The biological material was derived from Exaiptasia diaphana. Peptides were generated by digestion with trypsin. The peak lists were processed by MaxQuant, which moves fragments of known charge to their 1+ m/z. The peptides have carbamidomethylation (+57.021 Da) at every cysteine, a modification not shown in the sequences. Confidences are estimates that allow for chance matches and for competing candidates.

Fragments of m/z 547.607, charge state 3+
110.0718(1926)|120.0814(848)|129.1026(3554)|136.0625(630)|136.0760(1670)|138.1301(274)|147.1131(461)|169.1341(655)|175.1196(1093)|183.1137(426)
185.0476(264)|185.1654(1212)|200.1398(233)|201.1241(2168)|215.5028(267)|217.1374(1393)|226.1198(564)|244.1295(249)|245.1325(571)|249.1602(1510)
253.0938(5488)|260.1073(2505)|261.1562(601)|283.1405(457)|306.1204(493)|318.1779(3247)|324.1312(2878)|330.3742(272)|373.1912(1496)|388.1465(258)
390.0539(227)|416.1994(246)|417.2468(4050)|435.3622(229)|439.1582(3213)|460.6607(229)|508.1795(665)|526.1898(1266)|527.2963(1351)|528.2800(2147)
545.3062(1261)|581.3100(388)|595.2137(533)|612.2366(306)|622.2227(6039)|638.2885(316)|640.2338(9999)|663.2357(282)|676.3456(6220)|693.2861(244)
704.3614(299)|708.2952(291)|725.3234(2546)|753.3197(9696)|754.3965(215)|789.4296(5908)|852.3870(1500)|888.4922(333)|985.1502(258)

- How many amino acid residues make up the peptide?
  Residue count: 15.

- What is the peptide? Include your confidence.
  1. DHADSNIVIMQVGNK: firm

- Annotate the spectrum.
  110.0718	immonium H
129.1026	y1-H2O+
147.1131	y1+
217.1374	int(IM-CO)
244.1295	y2-NH3+
245.1325	int(IM)
253.0938	b2+
260.1073	int(MQ)
261.1562	y2+
306.1204	b3-H2O+
318.1779	y3+
324.1312	b3+
373.1912	int(IMQ)
388.1465	int(ADSN)
416.1994	int(MQVG)
417.2468	y4+
439.1582	b4+
508.1795	b5-H2O+
526.1898	b5+
528.2800	y5-NH3+
545.3062	y5+
612.2366	a6+
622.2227	b6-H2O+
640.2338	b6+
676.3456	y6+
725.3234	a7+
753.3197	b7+
754.3965	y14-H2O++
789.4296	y7+
852.3870	b8+
888.4922	y8+